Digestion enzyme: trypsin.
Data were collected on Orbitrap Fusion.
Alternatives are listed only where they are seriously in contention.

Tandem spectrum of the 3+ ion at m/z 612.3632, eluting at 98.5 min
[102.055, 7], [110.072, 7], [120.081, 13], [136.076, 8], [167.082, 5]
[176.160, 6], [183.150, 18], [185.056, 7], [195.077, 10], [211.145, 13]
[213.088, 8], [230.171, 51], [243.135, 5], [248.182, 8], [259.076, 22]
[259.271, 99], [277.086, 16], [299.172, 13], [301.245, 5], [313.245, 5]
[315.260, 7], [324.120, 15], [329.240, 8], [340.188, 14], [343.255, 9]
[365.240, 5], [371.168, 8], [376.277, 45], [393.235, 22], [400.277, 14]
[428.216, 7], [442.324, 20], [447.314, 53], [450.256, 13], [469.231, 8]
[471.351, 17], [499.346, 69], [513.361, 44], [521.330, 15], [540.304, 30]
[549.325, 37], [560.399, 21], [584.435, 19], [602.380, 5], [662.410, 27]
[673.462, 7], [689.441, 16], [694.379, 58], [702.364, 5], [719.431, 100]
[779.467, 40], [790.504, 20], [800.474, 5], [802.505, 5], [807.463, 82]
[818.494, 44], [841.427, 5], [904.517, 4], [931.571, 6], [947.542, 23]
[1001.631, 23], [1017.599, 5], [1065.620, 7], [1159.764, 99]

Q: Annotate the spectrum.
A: [(102.06, "imm(E)"), (120.08, "imm(F)"), (136.08, "imm(Y)"), (230.17, "intact tag"), (340.19, "int(PLE)"), (365.24, "a_1"), (376.28, "y_1"), (393.24, "b_1"), (447.31, "y_2"), (469.23, "int(PLEE)"), (540.30, "b_2"), (560.40, "y_3"), (689.44, "y_4"), (694.38, "b_4"), (779.47, "a_5"), (800.47, "y_5-H2O"), (807.46, "b_5"), (904.52, "b_6"), (931.57, "y_6"), (1017.60, "b_7")]

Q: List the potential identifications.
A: [TMT6plex]-YFPGLPLEELAK[TMT6plex] (0.99)

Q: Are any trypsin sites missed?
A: Zero.

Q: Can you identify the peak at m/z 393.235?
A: The ion b_1 gives the peak at m/z 393.235; it corresponds to the first residue (Y), charge 1+.

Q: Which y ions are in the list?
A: y1, y2, y3, y4 and y6.